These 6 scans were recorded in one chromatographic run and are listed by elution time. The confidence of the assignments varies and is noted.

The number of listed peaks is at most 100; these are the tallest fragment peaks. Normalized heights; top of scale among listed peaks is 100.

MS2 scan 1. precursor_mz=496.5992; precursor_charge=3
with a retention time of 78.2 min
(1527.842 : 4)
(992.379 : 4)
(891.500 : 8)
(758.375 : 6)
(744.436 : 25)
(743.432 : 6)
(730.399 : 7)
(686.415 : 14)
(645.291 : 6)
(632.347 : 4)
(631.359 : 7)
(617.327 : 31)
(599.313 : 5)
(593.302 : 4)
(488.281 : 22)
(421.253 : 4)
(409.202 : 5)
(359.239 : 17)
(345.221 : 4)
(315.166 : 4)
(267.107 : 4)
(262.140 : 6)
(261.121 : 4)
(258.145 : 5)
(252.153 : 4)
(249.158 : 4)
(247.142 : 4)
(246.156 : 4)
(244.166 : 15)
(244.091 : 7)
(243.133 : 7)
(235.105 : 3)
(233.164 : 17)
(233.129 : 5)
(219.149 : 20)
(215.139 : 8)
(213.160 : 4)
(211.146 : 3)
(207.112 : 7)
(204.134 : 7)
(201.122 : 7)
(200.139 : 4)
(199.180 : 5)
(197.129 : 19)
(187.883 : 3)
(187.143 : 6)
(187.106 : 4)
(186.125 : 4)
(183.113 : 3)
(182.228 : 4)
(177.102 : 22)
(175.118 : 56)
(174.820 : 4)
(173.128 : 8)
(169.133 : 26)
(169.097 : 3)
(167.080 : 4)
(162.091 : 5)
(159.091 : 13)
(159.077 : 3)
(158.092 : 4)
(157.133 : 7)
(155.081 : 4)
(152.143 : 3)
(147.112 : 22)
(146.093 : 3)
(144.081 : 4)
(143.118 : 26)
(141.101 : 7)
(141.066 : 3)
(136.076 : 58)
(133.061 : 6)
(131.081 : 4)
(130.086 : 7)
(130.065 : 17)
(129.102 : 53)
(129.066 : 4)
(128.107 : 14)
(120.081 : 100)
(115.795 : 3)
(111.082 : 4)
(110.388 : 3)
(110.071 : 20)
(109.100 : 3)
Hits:
- [+57.0215]-KEWSGLLEELAR (confidence 0.60)
- K[+57.0215]EWSGLLEELAR (confidence 0.10)
- KE[+57.0215]WSGLLEELAR (confidence 0.05)
Ion assignments under the best match:
175.118 y1
246.156 y2
359.239 y3
488.281 y4
617.327 y5
730.399 y6
186.125 b1
315.166 b2
645.291 b5
758.375 b6
158.092 y1-NH3
599.313 y5-H2O
159.091 W immonium

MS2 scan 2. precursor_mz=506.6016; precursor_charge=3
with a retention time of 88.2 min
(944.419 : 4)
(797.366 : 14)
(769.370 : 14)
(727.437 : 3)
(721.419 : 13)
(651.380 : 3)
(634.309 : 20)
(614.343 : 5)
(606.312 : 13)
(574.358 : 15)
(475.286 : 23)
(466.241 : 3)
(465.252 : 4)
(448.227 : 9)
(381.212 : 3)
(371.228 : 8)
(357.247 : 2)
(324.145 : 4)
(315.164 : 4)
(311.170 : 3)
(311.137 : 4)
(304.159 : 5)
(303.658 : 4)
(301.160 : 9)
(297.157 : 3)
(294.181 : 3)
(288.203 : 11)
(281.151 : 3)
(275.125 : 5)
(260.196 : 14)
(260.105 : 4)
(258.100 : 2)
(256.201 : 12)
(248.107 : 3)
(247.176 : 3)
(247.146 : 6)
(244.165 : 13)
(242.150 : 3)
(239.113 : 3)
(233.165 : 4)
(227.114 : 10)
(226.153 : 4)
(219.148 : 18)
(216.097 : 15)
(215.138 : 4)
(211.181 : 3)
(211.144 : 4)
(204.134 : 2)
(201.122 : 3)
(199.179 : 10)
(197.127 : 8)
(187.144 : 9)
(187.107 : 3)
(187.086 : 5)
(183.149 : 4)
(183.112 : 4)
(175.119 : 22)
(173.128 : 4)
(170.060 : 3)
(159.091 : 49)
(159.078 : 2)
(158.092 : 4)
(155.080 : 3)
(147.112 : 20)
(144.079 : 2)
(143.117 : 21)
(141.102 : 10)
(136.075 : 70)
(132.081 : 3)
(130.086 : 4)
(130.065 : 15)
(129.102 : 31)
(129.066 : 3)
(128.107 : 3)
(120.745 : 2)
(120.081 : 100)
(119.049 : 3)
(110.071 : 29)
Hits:
- [+57.0215]-SRFWYFVSQLK (confidence 0.65)
Ion assignments:
147.112 y1
260.196 y2
475.286 y4
574.358 y5
721.419 y6
301.160 b2
448.227 b3
634.309 b4
797.366 b5
129.102 y1-H2O
130.086 y1-NH3
371.228 y3-NH3
606.312 a4
769.370 a5
187.107 internal VS
216.097 internal SQ
242.150 internal QL
297.157 internal VSQ-H2O
311.137 internal YF
315.164 internal VSQ
120.081 F immonium
136.075 Y immonium
159.091 W immonium

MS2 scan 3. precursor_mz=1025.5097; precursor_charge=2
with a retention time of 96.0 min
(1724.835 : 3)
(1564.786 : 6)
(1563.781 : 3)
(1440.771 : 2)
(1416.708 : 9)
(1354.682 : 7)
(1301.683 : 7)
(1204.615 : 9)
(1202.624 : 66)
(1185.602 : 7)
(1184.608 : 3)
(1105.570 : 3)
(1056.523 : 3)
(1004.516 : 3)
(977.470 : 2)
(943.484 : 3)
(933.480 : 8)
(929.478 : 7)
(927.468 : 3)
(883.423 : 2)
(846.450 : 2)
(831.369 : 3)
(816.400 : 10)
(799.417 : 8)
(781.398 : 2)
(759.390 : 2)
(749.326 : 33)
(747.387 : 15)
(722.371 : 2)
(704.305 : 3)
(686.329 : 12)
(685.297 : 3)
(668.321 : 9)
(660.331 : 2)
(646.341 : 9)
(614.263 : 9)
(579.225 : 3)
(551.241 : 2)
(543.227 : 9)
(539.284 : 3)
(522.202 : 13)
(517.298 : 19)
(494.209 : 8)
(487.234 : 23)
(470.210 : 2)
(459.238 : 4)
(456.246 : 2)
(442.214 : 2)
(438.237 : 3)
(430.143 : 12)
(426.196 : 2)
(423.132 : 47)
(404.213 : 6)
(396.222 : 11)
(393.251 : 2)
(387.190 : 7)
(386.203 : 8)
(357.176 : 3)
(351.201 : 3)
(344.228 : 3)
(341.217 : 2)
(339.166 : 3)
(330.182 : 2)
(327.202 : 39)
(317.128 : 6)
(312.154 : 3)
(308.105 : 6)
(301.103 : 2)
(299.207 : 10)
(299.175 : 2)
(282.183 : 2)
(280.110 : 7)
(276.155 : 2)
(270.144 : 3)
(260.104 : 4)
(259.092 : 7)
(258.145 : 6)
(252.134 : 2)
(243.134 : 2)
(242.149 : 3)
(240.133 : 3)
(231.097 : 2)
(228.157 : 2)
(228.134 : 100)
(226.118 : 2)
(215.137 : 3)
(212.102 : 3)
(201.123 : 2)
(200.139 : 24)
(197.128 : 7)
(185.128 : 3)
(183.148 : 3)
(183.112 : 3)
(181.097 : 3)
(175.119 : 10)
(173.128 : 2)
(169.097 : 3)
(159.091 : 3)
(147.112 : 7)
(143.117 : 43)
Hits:
- [+57.0215]-LGVC[+57.0215]FDVPTASVTEIQEK (confidence 0.75)
Ion assignments:
147.112 y1
276.155 y2
404.213 y3
517.298 y4
646.341 y5
747.387 y6
846.450 y7
933.480 y8
1004.516 y9
1105.570 y10
1202.624 y11
1301.683 y12
1416.708 y13
1563.781 y14
228.134 b2
327.202 b3
487.234 b4
749.326 b6
258.145 y2-H2O
386.203 y3-H2O
387.190 y3-NH3
1184.608 y11-H2O
1185.602 y11-NH3
143.117 a1
200.139 a2
299.207 a3
459.238 a4
173.128 internal VT-CO
183.112 internal VT-H2O
197.128 internal VP
201.123 internal VT
215.137 internal EI-CO
231.097 internal TE
242.149 internal IQ
243.134 internal EI
252.134 internal PTA-H2O
260.104 internal VC[+57.0215]
270.144 internal PTA
280.110 internal C[+57.0215]F-CO
308.105 internal C[+57.0215]F
312.154 internal DVP
317.128 internal GVC[+57.0215]
357.176 internal PTAS
423.132 internal C[+57.0215]FD
456.246 internal PTASV
522.202 internal VC[+57.0215]FD

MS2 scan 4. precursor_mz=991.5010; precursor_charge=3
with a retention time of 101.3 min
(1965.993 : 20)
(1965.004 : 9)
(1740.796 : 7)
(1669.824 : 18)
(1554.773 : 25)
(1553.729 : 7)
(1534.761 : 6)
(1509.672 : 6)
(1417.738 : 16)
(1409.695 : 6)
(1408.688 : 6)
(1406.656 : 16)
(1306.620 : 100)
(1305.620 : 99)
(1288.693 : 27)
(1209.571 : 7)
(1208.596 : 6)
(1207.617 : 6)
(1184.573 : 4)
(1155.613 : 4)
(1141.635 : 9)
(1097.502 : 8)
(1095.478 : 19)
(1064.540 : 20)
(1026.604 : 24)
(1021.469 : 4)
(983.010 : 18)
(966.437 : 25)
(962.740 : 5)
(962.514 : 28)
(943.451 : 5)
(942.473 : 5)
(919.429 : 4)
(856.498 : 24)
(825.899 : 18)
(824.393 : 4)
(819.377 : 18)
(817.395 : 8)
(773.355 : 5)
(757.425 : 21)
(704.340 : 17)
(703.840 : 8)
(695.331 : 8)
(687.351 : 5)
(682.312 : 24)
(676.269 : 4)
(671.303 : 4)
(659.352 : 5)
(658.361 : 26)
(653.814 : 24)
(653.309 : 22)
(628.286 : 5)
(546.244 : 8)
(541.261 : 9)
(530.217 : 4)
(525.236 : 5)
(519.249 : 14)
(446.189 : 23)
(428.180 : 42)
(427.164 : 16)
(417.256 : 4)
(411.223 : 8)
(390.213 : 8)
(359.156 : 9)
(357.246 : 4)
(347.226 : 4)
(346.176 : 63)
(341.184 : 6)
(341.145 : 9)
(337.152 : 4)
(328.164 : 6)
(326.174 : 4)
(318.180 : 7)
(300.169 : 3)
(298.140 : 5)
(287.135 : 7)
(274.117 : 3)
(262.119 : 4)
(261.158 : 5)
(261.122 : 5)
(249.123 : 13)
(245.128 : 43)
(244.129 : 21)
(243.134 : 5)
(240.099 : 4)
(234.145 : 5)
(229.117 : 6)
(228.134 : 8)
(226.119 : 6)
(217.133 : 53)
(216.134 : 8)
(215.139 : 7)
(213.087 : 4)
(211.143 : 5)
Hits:
- [+57.0215]-VSDSISAQYPVVDHEFDAVVVGAGGAGLR (confidence 0.85)
Calculated monoisotopic mass: 2971.4676 Da; Bond coverage: 16 of 28; Order not fixed by the main ion series: S6-Q8, P10-V12, A18-V19, G22-R29
Ion assignments:
658.361 y8
757.425 y9
856.498 y10
1026.604 y12
1141.635 y13
1288.693 y14
1417.738 y15
1554.773 y16
1669.824 y17
1965.004 y20
983.010 y20++
1064.540 y21++
1207.617 y24++
1408.688 y28++
244.129 b2
359.156 b3
446.189 b4
226.119 b2-H2O
341.145 b3-H2O
428.180 b4-H2O
541.261 b5-H2O
628.286 b6-H2O
1305.620 b26-H2O++
216.134 a2
228.134 internal VGA
287.135 internal SAQ
411.223 internal PVVD
1965.993 y20 13C

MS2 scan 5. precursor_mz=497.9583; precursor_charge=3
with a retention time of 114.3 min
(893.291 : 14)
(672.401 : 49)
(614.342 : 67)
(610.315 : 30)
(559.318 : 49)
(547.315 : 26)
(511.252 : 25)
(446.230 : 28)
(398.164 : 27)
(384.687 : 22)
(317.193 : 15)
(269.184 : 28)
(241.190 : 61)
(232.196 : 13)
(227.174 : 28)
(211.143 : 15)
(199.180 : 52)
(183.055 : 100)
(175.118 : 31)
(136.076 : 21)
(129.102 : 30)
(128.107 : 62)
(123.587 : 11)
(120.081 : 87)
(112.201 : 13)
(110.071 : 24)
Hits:
- [+57.0215]-DPQLVPILIEAAR (confidence 0.65)
Ion assignments:
175.118 y1
317.193 y3
446.230 y4
559.318 y5
672.401 y6
398.164 b3
511.252 b4
610.315 b5

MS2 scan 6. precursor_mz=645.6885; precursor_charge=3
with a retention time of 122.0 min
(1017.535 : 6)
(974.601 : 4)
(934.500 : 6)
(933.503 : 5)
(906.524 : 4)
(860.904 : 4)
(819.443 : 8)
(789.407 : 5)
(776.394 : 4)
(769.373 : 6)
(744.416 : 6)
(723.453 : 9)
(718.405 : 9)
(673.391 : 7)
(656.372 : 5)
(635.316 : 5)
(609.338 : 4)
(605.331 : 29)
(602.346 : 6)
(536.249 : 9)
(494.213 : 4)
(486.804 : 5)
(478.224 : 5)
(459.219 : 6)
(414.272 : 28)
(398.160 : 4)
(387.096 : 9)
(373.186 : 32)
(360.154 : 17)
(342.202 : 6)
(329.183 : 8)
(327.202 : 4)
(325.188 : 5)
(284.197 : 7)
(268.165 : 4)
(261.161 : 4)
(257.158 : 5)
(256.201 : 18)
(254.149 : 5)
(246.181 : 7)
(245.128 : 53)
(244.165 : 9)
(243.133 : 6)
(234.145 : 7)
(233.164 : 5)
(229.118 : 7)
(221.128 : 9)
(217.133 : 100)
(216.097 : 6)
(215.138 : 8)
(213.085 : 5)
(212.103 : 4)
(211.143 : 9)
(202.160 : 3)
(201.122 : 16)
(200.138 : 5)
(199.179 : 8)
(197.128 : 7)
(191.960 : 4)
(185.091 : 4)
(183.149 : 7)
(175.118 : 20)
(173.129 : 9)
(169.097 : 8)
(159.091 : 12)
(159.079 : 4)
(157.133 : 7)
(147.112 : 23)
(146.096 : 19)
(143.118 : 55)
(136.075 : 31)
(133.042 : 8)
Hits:
- [+57.0215]-ILPFQYVLC[+57.0215]AATSPAVK (confidence 0.70)
Ion assignments:
147.112 y1
246.181 y2
414.272 y4
602.346 y6
673.391 y7
744.416 y8
1017.535 y10
284.197 b2
656.372 b5
819.443 b6
143.118 a1
256.201 a2
268.165 internal PAV
373.186 internal PFQ
536.249 internal PFQY
635.316 internal PFQYV
133.042 C(cam) immonium
136.075 Y immonium

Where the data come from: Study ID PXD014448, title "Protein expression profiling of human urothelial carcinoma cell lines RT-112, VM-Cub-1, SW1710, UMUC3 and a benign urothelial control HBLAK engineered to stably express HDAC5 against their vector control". The material is from Homo sapiens. The study examines how stable lentiviral overexpression of HDAC5 changes the proteome of four urothelial carcinoma cell lines (RT112, VM-Cub-1, SW1710, UM-UC-3), each compared with its vector-only control. A benign immortalized urothelial cell line (HBLAK) with vector only was included as a non-cancerous reference. The sample: strain: UM-UC-3; material: cultured cells; genotype: HDAC5 overexpression (lentiviral); health: urothelial carcinoma; medium: DMEM GlutaMAX with 10% fetal calf serum. For digestion, trypsin was used. The fragmentation method was HCD, and the measurements were made on Q Exactive.